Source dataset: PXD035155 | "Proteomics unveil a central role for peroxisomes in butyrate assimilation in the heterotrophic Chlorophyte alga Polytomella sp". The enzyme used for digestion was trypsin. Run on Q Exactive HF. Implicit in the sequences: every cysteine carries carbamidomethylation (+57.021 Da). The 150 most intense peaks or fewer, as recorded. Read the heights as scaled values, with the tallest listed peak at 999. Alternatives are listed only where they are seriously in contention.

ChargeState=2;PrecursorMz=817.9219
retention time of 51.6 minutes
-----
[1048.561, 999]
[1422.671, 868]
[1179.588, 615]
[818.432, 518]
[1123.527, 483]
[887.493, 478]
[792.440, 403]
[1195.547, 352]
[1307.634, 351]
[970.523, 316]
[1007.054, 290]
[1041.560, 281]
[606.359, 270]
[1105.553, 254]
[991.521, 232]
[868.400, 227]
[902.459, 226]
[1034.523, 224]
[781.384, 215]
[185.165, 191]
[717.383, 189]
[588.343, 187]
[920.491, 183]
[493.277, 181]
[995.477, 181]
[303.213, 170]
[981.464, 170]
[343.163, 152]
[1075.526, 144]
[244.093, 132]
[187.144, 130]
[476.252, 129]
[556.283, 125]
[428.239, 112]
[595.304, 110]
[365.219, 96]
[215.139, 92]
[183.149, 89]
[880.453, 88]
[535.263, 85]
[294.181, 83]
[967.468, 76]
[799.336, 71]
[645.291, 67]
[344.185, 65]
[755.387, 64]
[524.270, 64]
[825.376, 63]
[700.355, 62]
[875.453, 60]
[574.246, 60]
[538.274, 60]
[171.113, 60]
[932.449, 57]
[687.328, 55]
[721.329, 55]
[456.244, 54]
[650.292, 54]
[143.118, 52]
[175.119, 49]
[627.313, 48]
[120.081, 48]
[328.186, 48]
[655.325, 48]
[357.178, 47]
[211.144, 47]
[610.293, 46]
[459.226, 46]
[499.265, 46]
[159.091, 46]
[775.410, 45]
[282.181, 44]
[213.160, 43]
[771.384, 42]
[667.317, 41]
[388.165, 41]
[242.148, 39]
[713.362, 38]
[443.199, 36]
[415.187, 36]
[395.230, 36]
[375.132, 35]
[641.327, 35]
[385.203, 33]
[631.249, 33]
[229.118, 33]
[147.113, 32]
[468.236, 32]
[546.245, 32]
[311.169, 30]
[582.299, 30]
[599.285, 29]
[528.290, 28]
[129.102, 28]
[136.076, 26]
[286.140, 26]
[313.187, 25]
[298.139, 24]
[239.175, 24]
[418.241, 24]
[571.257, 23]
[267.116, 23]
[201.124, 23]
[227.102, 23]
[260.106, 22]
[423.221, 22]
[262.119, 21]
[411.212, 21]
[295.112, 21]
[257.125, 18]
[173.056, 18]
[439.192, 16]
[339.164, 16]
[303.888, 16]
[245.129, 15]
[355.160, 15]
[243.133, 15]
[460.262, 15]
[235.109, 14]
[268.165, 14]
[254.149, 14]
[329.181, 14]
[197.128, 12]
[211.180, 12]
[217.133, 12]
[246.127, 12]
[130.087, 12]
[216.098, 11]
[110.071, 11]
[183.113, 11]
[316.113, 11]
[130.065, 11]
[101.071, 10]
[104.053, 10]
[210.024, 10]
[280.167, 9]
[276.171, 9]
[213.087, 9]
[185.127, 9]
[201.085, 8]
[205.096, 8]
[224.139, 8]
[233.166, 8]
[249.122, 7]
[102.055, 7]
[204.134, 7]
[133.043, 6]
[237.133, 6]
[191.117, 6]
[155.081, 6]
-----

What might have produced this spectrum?
VIDGAMGAQWLQAFK, probability 99%

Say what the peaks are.
y9+ 1048.56
y13+ 1422.67
y10+ 1179.59
y6+ 792.44
y12+ 1307.63
y5+ 606.36
y8+ 991.52
a2+ 185.17
y7+ 920.49
y4+ 493.28
internal DGA 244.09
y4-NH3+ 476.25
internal QWLQ 556.28
y3+ 365.22
y2+ 294.18
b9-H2O+ 825.38
b5+ 456.24
imm(F) 120.08
b3+ 328.19
internal IDGA 357.18
internal AQWL 499.27
imm(W) 159.09
y6-NH3+ 775.41
b2+ 213.16
internal MGAQ 388.17
internal DGAM 375.13
b4+ 385.20
y1+ 147.11
y1-H2O+ 129.10
internal IDG 286.14
internal LQA 313.19
internal GAM 260.11
internal GAQ 257.13
y1-NH3+ 130.09
imm(Q) 101.07
imm(M) 104.05
y2-H2O+ 276.17

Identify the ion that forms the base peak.
m/z 1048.561 is labelled y9+, which refers to the last 9 residues (GAQWLQAFK), charge 1+.

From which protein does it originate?
Acetyltransferase component of pyruvate dehydrogenase complex (PPAR00522_LOCUS18700, A0A7S0YMC2, Polytomella parva), residues 585 to 599.

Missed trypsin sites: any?
Zero missed sites.

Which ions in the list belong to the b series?
b2, b3, b4 and b5.